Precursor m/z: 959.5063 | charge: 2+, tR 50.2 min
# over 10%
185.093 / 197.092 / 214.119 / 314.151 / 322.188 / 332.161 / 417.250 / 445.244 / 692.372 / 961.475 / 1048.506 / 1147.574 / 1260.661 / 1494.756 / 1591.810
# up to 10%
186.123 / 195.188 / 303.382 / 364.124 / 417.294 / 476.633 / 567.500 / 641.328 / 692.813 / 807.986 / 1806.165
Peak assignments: y2 +FR = 322.188; y5 +QIE = 692.372; y8 +PGD = 961.475; y9 +S = 1048.506; y10 +V = 1147.574; y11 +L = 1260.661; y13 +SF = 1494.756; y14 +P = 1591.810; b2 +VN = 214.119; b2-NH3 = 197.092; b6-NH3 = 641.328; a2 = 186.123; internal-PS = 185.093; internal-PSF-H2O = 314.151; internal-PSF = 332.161; internal-IPSF = 445.244
First choice: VNIPSFLVSPGDQIEFR, 0.99
Modified residues: none
Formula: C88H136N22O26
Calculated monoisotopic mass: 1916.9996 Da
Share of listed intensity explained: 87%
Backbone bonds with an ion: 9 of 16
Protein match: Small ribosomal subunit protein uS4 (rpsD, P59129)
Residues: 127-143
Protein's organism: Chlorobaculum tepidum
Neutral mass: 1916.998 Da

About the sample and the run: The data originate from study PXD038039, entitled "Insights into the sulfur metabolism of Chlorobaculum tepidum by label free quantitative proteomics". The specimen is from Chlorobaculum tepidum TLS. Experimental condition: material: extracellular sulfur globules; time: 40 hours post incubation. Enzymatic digestion was performed using trypsin. The fragments were produced by HCD.